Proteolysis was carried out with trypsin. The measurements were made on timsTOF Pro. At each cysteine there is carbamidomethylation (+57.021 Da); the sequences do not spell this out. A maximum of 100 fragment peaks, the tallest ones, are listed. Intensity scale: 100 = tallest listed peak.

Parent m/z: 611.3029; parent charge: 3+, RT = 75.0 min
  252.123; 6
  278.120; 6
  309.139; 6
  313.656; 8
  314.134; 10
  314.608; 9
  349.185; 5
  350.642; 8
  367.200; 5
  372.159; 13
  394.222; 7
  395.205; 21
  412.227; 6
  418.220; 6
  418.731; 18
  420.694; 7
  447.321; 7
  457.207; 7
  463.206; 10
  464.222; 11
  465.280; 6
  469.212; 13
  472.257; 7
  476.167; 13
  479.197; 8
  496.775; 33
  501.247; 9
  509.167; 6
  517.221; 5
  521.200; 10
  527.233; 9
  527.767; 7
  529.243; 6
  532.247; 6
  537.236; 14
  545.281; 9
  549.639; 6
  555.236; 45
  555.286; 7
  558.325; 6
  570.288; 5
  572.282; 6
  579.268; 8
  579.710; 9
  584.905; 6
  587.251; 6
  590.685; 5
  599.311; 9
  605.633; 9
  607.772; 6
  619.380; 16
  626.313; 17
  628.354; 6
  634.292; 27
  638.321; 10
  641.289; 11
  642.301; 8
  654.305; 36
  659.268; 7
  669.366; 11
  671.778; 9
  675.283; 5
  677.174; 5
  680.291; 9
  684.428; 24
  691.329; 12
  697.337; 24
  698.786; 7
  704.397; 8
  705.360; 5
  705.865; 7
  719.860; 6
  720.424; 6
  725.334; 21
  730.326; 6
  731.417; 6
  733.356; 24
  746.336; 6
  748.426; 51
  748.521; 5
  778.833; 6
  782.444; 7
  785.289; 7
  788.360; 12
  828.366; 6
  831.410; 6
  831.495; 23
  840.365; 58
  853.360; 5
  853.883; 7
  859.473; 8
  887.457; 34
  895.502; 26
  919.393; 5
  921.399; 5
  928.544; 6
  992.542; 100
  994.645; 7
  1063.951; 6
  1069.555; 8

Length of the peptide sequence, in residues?
The peptide has 16 residues.

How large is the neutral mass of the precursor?
Using (m/z − 1.00728) × 3, the mass is 1830.887 Da.

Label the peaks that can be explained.
278.120 (b5++); 395.205 (b4); 420.694 (b8++); 469.212 (b9++); 496.775 (y8++); 537.236 (internal-FEM(ox)I); 545.281 (y9-H2O++); 555.236 (b5); 605.633 (parent-NH3+++); 619.380 (y5); 634.292 (internal-PFEM(ox)I); 654.305 (b6); 671.778 (b12-H2O++); 684.428 (y6-CH4SO); 725.334 (b7); 733.356 (internal-PFEM(ox)IV); 748.426 (y6); 831.495 (y7-CH4SO); 840.365 (b8); 895.502 (y7); 919.393 (b9-H2O); 928.544 (y8-CH4SO); 992.542 (y8)

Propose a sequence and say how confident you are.
SHGICVADPFEM(ox)IVLK (90%)